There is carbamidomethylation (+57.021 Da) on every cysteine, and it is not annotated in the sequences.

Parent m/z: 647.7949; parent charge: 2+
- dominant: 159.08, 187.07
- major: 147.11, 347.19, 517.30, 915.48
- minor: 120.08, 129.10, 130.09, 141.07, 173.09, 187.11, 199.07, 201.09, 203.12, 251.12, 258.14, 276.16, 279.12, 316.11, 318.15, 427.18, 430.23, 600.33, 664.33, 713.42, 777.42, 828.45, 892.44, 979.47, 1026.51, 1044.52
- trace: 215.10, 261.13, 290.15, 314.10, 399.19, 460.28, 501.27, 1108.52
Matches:
1. DAESDLM[Oxidation]GIAEK, probability 99%
Elemental formula: C52H87N13O23S; Share of listed intensity explained: 81%; Backbone bonds with an ion: 10 of 11; Observed mass: 1293.575 Da
Peak assignments: y1-H2O+ (129.10), y1-NH3+ (130.09), y1+ (147.11), a2+ (159.08), AE-CO internal (173.09), b2+ (187.07), AE internal (201.09), y2-H2O+ (258.14), y2+ (276.16), b3+ (316.11), LM[Oxidation]G internal (318.15), y3+ (347.19), y4+ (460.28), y5+ (517.30), y6-CH4SO+ (600.33), y6+ (664.33), y7-CH4SO+ (713.42), y7+ (777.42), y8-CH4SO+ (828.45), y8+ (892.44), y9-CH4SO+ (915.48), y9+ (979.47), y10-CH4SO+ (1044.52), y10+ (1108.52)

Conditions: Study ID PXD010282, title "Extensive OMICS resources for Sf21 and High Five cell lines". Species listed for the study: Spodoptera frugiperda and Trichoplusia ni. Experimental condition: strain: Sf21; material: cells; extract: tryptic peptides, high pH reversed-phase prefractionated; method: MaxQuant Andromeda peak list, HCD FTMS. Digestion enzyme: trypsin. Fragments with a clear isotope pattern were recalculated as singly charged ions.